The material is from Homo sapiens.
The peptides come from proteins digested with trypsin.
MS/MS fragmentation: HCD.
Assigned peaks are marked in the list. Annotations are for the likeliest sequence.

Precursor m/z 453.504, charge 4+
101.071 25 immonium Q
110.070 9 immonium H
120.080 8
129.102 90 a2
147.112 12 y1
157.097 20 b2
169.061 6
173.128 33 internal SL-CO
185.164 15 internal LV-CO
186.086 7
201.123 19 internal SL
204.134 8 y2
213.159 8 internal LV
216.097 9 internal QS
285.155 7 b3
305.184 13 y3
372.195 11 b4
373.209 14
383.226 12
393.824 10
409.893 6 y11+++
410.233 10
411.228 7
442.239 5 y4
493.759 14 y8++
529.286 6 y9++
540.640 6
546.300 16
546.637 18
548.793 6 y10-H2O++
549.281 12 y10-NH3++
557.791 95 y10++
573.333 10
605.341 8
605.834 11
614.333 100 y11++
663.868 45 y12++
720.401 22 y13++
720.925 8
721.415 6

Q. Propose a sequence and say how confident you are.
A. {"GVQSLVLGAPRYQHTGK": 0.99}

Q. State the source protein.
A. Integrin alpha-X (ITGAX, P20702), residues 416 to 432.

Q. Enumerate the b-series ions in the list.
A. b2, b3 and b4.